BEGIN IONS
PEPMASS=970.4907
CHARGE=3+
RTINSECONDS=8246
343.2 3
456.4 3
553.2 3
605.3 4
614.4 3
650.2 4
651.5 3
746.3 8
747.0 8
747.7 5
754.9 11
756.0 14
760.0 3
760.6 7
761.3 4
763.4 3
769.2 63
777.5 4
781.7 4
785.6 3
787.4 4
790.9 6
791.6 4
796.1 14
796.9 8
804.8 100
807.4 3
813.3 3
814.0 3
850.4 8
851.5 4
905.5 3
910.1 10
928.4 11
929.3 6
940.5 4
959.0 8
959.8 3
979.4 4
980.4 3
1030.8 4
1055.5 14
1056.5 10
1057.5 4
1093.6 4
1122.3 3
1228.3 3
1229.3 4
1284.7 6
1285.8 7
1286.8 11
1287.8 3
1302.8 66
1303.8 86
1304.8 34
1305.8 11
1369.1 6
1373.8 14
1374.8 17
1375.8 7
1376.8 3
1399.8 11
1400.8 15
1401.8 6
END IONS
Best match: (+229.16)-LLASYYDTENHAPILESLSQMER
Assignment confidence: near certain, 99%
Other possibilities: none found
PTMs: a TMT 6/10/11-plex tag on the N-terminus
Chemical formula: C125[13C]4H202N31[15N]O42S
Monoisotopic mass: 2908.4480 Da
Species: Paratrimastix pyriformis
Precursor neutral mass: 2908.450 Da
Stretches of unproven order: A3-S4, T8-E9, P13-E16, L18-M21, E22-R23
Fragment annotation:
ion	m/z
b1	343.2
b2	456.4
b4	614.4
y13-18^2	747.0
y13^2	756.0
y6	763.4
b11^2	769.2
b5	777.5
b12^2	804.8
y7	850.4
y7 13C	851.5
y16^2	928.4
b6	940.5
b16^2	1030.8
b7	1055.5
b7 13C	1056.5
b9	1285.8
y11	1302.8
b21^2	1303.8
y12	1373.8
b10	1399.8

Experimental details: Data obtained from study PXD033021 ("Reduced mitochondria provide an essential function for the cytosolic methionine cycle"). Biological source: Paratrimastix pyriformis. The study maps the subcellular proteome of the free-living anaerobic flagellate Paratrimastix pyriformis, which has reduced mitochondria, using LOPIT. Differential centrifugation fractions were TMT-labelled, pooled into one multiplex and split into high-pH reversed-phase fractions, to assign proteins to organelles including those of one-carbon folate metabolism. The sample: material: cells; tmt channels: differential centrifugation subcellular fractions (LOPIT). Digest: trypsin. Setup: Orbitrap Fusion, CID. Fragment masses are of low resolution, good to about 0.5 m/z.